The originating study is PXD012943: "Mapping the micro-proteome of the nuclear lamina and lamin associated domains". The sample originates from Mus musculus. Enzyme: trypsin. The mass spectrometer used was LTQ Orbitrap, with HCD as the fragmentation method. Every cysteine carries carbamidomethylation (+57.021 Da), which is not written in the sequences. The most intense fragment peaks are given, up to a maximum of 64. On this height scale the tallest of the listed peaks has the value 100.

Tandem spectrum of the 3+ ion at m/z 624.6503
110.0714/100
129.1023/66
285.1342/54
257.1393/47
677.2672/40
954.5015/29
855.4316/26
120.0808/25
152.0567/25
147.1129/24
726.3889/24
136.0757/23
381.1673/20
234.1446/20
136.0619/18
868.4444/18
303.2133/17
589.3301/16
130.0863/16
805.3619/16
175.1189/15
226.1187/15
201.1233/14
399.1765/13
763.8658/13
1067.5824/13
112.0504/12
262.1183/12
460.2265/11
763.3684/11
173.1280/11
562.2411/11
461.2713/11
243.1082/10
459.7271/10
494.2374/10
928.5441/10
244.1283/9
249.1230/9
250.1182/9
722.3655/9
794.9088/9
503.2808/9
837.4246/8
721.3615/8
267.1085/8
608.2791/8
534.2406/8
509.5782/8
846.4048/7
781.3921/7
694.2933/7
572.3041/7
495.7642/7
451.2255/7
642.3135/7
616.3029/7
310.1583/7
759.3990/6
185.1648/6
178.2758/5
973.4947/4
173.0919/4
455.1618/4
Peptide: HFNYDKIVEHQNLSK 99%
Calculated mass: 1870.9326 Da; Precursor mass error: -1.9 ppm; Matched intensity: 72%; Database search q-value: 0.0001; From protein: ESF1 homolog (Esf1, Q3V1V3); Position in protein: 716-730
Annotated peaks:
110.0714/100 imm(H)
129.1023/66 y1-H2O
285.1342/54 b2
257.1393/47 a2
677.2672/40 b5
954.5015/29 y8
855.4316/26 y7
120.0808/25 imm(F)
152.0567/25 ?
147.1129/24 y1
726.3889/24 y6
136.0757/23 imm(Y)
381.1673/20 b3-H2O
234.1446/20 y2
136.0619/18 ?
868.4444/18 ?
303.2133/17 ?
589.3301/16 y5
130.0863/16 y1-NH3
805.3619/16 b6
175.1189/15 ?
226.1187/15 ?
201.1233/14 int(LS)
399.1765/13 b3
763.8658/13 b12 2+ isotope
1067.5824/13 y9
112.0504/12 ?
262.1183/12 int(FN)
460.2265/11 b7 2+ isotope
763.3684/11 b12 2+
173.1280/11 int(LS-CO)
562.2411/11 b4
461.2713/11 y4
243.1082/10 int(QN)
459.7271/10 b7 2+
494.2374/10 int(VEHQ)
928.5441/10 ?
244.1283/9 int(DK)
249.1230/9 ?
250.1182/9 ?
722.3655/9 ?
794.9088/9 ?
503.2808/9 ?
837.4246/8 y7-H2O
721.3615/8 ?
267.1085/8 int(EH)
608.2791/8 ?
534.2406/8 ?
509.5782/8 ?
846.4048/7 ?
781.3921/7 ?
694.2933/7 ?
572.3041/7 y5-NH3
495.7642/7 ?
451.2255/7 ?
642.3135/7 b10 2+
616.3029/7 ?
310.1583/7 ?
759.3990/6 ?
185.1648/6 ?
178.2758/5 ?
973.4947/4 ?
173.0919/4 ?
455.1618/4 ?